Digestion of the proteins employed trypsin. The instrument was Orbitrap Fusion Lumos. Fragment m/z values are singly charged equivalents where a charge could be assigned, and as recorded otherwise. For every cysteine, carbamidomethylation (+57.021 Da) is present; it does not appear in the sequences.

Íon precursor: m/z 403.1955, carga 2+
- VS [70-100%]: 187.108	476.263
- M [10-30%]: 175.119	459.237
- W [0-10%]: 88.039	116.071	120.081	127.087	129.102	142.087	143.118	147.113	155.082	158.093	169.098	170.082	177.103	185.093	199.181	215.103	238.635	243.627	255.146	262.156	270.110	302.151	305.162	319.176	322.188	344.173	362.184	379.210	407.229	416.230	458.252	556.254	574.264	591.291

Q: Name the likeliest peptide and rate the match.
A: DVDPGFR 0.99

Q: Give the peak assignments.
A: [(175.119, "y1"), (322.188, "y2"), (379.210, "y3"), (476.263, "y4"), (238.635, "y4++"), (591.291, "y5"), (215.103, "b2"), (158.093, "y1-NH3"), (305.162, "y2-NH3"), (362.184, "y3-NH3"), (458.252, "y4-H2O"), (459.237, "y4-NH3"), (574.264, "y5-NH3"), (88.039, "a1"), (187.108, "a2"), (127.087, "internal PG-CO"), (155.082, "internal PG"), (270.110, "internal DPG"), (302.151, "internal PGF"), (120.081, "F immonium")]